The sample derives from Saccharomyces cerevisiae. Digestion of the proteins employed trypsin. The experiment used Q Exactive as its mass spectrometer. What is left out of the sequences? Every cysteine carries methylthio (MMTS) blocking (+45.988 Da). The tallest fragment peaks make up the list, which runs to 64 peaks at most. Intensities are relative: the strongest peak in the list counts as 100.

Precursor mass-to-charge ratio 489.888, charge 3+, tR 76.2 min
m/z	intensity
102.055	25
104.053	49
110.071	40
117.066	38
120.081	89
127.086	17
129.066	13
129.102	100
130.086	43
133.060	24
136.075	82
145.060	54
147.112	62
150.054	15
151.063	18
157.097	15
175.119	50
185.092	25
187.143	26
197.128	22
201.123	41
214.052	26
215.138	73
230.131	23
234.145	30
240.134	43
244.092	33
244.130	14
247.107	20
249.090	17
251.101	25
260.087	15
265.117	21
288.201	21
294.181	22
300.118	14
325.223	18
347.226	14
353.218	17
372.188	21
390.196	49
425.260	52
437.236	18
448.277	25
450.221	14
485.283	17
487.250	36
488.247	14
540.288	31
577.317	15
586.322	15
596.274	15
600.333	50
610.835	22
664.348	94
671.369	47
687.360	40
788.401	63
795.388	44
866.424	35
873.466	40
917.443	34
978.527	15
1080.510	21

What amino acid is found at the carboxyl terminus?
R, arginine.

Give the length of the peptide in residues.
12 residues.

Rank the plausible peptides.
- SGDQYETFDHLR - 99%

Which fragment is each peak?
y1 = 175.12, y2 = 288.20, y3 = 425.26, y4 = 540.29, y5 = 687.36, y6 = 788.40, y7 = 917.44, y8 = 1080.51, b2 = 145.06, b3 = 260.09, y7-H2O++ = 450.22, y9-NH3++ = 596.27, a2 = 117.07, imm(E) = 102.06, imm(H) = 110.07, imm(F) = 120.08, imm(Y) = 136.08

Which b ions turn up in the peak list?
b2 and b3.

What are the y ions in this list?
y1, y2, y3, y4, y5, y6, y7 and y8.